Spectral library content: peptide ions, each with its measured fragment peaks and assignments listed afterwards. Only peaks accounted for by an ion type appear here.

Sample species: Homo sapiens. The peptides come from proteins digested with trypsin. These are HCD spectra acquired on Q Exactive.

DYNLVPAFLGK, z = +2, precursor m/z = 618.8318
120.0805:0.648 immonium F
129.1019:0.303 y1-H2O
130.0859:0.100 y1-NH3
136.0753:0.597 immonium Y
141.1019:0.215 int PA-CO
147.1125:0.161 y1
169.0967:0.445 int PA
186.1226:0.081 y2-H2O
200.1386:0.429 int NL-CO
204.1337:0.222 y2
228.1336:0.241 int NL
251.1019:0.995 a2
278.1144:0.078 int YN
279.0963:0.317 b2
316.1652:0.328 int PAF
317.2181:0.125 y3
393.1391:0.397 b3
429.2505:0.115 int PAFL
464.2863:0.092 y4
506.2204:0.289 b4
605.2885:0.151 b5
632.3743:1.000 y6
731.4438:0.420 y7
844.5262:0.131 y8
958.5722:0.173 y9
Chance of being right: 99%